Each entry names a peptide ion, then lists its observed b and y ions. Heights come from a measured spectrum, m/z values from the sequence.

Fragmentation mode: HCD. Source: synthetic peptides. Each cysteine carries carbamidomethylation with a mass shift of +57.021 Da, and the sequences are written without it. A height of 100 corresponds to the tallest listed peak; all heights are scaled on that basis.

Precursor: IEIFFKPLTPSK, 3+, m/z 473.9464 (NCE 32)
147.113 27 y1
234.145 13 y2
243.134 90 b2
321.695 20 y6(2+)
331.198 68 y3
356.218 8 b3
385.742 13 y7(2+)
432.245 15 y4
459.276 13 y8(2+)
503.286 4 b4
532.811 48 y9(2+)
545.329 7 y5
589.353 55 y10(2+)
642.382 100 y6
653.874 41 y11(2+)
770.477 28 y7
778.450 8 b6
917.545 31 y8
1064.614 15 y9

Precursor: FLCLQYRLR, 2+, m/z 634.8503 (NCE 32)
175.119 100 y1
261.160 24 b2
288.203 21 y2
421.190 58 b3
504.774 53 y7(2+)
561.316 53 y8(2+)
848.510 25 y6
981.497 41 b7
1008.541 43 y7

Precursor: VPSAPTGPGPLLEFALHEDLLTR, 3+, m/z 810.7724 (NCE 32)
175.119 23 y1
197.128 39 b2
284.160 20 b3
355.198 9 b4
389.251 9 y3
442.235 20 y7(2+)
498.777 9 y8(2+)
502.335 25 y4
607.830 13 y10(2+)
617.362 16 y5
746.404 32 y6
764.394 22 b9
833.962 30 y14(2+)
862.473 24 y15(2+)
883.463 46 y7
910.999 82 y16(2+)
939.510 66 y17(2+)
990.033 40 y18(2+)
996.547 20 y8
1038.560 100 y19(2+)
1067.584 22 y9
1214.653 24 y10
1343.695 28 y11

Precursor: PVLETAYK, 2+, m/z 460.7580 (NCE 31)
147.113 24 y1
197.128 58 b2
310.176 24 y2
310.213 7 b3
362.697 1 y6(2+)
381.213 10 y3
412.232 1 y7(2+)
439.255 6 b4
482.261 21 y4
540.303 3 b5
611.304 21 y5
724.388 100 y6
774.403 1 b7
823.456 39 y7

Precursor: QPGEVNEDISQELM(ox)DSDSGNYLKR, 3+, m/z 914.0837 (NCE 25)
175.119 10 y1
283.140 3 b3
303.214 5 y2
416.298 5 y3
419.233 13 y7(2+)
511.251 3 b5
520.262 9 y9(2+)
577.775 4 y10(2+)
651.293 10 y11(2+)
707.835 11 y12(2+)
750.426 4 y6
772.357 12 y13(2+)
836.386 7 y14(2+)
837.458 14 y7
879.902 39 y15(2+)
936.444 20 y16(2+)
952.485 7 y8
993.957 29 y17(2+)
1039.517 12 y9
1058.479 30 y18(2+)
1115.500 100 y19(2+)
1154.544 10 y10
1165.034 43 y20(2+)
1229.556 4 y21(2+)
1258.066 10 y22(2+)
1301.579 13 y11
1414.663 4 y12

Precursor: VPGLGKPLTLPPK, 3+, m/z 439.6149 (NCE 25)
147.113 6 y1
171.113 1 y3(2+)
197.128 13 b2
244.166 8 y2
254.150 2 b3
341.218 41 y3
381.747 2 b8(2+)
383.247 14 y7(2+)
454.302 6 y4
475.805 7 y9(2+)
488.813 5 b10(2+)
532.347 9 y10(2+)
537.340 4 b11(2+)
552.350 4 b6
555.350 9 y5
560.858 91 y11(2+)
609.384 100 y12(2+)
668.434 3 y6
762.487 1 b8
765.487 25 y7
950.603 4 y9
976.619 1 b10
1120.709 1 y11

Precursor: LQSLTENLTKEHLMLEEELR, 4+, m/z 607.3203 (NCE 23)
175.119 1 y1
242.150 25 b2
288.203 1 y2
329.182 3 b3
394.711 1 y6(2+)
417.246 1 y3
442.266 1 b4
503.275 1 b13(3+)
516.773 1 y8(2+)
546.288 3 y4
546.956 2 b14(3+)
547.627 1 y13(3+)
584.650 1 b15(3+)
585.303 2 y9(2+)
585.642 2 y14(3+)
627.664 1 b16(3+)
628.656 1 y15(3+)
662.338 6 y16(3+)
675.331 5 y5
697.867 2 b12(2+)
700.033 7 y17(3+)
713.872 1 y11(2+)
729.044 100 y18(3+)
754.409 2 b13(2+)
764.395 2 y12(2+)
771.730 11 y19(3+)
788.415 7 y6
819.930 1 b14(2+)
820.937 2 y13(2+)
877.959 1 y14(2+)
919.455 3 y7
942.480 1 y15(2+)
993.004 2 y16(2+)

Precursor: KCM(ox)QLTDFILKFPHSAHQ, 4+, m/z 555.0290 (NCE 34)
147.076 85 y1
282.617 12 b4(2+)
284.135 28 y2
289.133 6 b2
290.135 6 y5(2+)
338.662 15 y6(2+)
339.159 9 b5(2+)
355.172 10 y3
389.683 17 b6(2+)
412.196 13 y7(2+)
436.168 7 b3
442.204 21 y4
476.243 30 y8(2+)
514.268 5 y13(3+)
532.785 52 y9(2+)
564.227 63 b4
579.263 27 y5
589.327 27 y10(2+)
662.862 21 y11(2+)
676.316 100 y6
677.311 63 b5
720.375 23 y12(2+)
770.899 17 y13(2+)
771.396 16 b12(2+)
823.385 51 y7
893.386 31 b7
951.480 25 y8
1040.454 10 b8
1064.564 12 y9

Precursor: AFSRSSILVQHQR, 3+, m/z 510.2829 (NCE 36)
175.119 44 y1
219.113 5 b2
220.622 12 y3(2+)
284.651 1 y4(2+)
303.178 24 y2
318.659 2 b6(2+)
334.185 7 y5(2+)
390.727 2 y6(2+)
440.236 71 y3
462.246 4 b4
481.277 1 b9(2+)
549.278 2 b5
568.295 100 y4
636.310 53 b6
655.868 20 y11(2+)
667.363 79 y5
729.402 13 y12(2+)
749.394 91 b7
780.448 24 y6
862.478 64 b8
961.547 14 b9
1067.596 1 y9
1089.605 7 b10